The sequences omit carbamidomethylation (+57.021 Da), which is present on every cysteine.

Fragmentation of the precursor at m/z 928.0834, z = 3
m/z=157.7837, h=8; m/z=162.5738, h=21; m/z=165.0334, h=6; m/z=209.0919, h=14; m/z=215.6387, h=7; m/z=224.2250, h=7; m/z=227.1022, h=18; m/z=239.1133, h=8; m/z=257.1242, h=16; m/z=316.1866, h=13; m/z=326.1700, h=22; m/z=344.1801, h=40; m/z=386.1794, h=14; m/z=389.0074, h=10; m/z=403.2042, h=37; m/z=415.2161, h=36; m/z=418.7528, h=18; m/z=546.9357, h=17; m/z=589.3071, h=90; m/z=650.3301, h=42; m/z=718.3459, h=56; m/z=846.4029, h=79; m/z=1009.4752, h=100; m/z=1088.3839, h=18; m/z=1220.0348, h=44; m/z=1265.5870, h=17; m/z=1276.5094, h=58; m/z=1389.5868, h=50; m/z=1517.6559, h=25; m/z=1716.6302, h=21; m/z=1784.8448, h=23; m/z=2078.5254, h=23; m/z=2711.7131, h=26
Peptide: (ac)-TTVAAEYDHMDIQQQYQESVNNR
Confidence in the match: 90%
Close rivals: none in contention
Modified residues: acetylation on the N-terminus
Chemical formula: C116H176N34O44S
Calculated mass: 2781.2300 Da
Precursor error: -0.6 ppm
Bonds covered: 10 of 22
Protein: Spectrin beta chain (LOC113110710, A0A6P6QAS1)
Observed mass: 2781.228 Da
Order taken from the database: T1-V3, A5-D11, S19-V20, N21-R23
Assigned peaks:
m/z=157.7837, h=8, id=?; m/z=162.5738, h=21, id=?; m/z=165.0334, h=6, id=?; m/z=209.0919, h=14, id=?; m/z=215.6387, h=7, id=?; m/z=224.2250, h=7, id=?; m/z=227.1022, h=18, id=b2-H2O; m/z=239.1133, h=8, id=?; m/z=257.1242, h=16, id=internal-QQ; m/z=316.1866, h=13, id=a3; m/z=326.1700, h=22, id=b3-H2O; m/z=344.1801, h=40, id=b3; m/z=386.1794, h=14, id=y3-NH3; m/z=389.0074, h=10, id=?; m/z=403.2042, h=37, id=y3; m/z=415.2161, h=36, id=b4; m/z=418.7528, h=18, id=?; m/z=546.9357, h=17, id=?; m/z=589.3071, h=90, id=y5; m/z=650.3301, h=42, id=?; m/z=718.3459, h=56, id=y6; m/z=846.4029, h=79, id=y7; m/z=1009.4752, h=100, id=y8; m/z=1088.3839, h=18, id=?; m/z=1220.0348, h=44, id=y20²⁺; m/z=1265.5870, h=17, id=y10; m/z=1276.5094, h=58, id=b11; m/z=1389.5868, h=50, id=b12; m/z=1517.6559, h=25, id=b13; m/z=1716.6302, h=21, id=?; m/z=1784.8448, h=23, id=?; m/z=2078.5254, h=23, id=?; m/z=2711.7131, h=26, id=?

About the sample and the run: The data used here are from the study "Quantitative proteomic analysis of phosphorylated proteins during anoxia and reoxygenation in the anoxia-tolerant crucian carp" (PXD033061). Source species: Carassius carassius. Experimental condition: material: brain; extract: phosphopeptides (TiO2 enrichment). The enzyme used for digestion was trypsin. Data were collected on Q Exactive.